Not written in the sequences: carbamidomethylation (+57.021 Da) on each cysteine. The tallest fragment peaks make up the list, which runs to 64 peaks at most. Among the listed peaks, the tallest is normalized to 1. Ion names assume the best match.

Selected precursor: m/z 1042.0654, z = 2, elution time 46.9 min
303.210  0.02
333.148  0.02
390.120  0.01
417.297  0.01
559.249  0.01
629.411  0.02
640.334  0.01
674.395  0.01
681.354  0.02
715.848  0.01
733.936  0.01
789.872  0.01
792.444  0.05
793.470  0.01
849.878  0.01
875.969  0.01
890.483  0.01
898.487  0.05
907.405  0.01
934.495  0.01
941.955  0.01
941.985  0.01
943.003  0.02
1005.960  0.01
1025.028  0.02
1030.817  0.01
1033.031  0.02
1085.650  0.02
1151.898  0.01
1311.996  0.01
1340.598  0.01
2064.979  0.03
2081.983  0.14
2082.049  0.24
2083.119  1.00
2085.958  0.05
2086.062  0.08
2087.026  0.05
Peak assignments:
| m/z | ion |
|---|---|
| 303.210 | y2+ |
| 629.411 | y5+ |
| 792.444 | y14++ |
| 898.487 | y16++ |
| 941.985 | y17++ |
| 2083.119 | prec+ |
Candidates: {"SLSPDGNSIQNEIVNVIRK": 0.90}
Mods: none | Elemental formula: C88H151N27O31 | Theoretical neutral mass: 2082.1069 Da | Precursor mass error: +4.5 ppm | Matched intensity: 55% | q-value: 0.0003 | Protein match: Serine protease (D1632_04990, A0A3M7LCP5) | Residues: 89-107

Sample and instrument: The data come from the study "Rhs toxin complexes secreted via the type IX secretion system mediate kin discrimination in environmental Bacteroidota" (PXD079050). Sample species: Chryseobacterium nematophagum. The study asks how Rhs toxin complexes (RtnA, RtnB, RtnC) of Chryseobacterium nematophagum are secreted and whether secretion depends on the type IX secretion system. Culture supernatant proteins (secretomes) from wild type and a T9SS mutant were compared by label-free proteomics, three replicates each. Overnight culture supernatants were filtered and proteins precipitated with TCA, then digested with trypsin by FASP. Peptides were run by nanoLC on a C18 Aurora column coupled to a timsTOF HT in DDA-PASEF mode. Recorded for this sample: material: culture supernatant (secreted proteins); time: overnight culture; extract: TCA precipitation. Proteins were subjected to digestion with trypsin. MS used: timsTOF HT.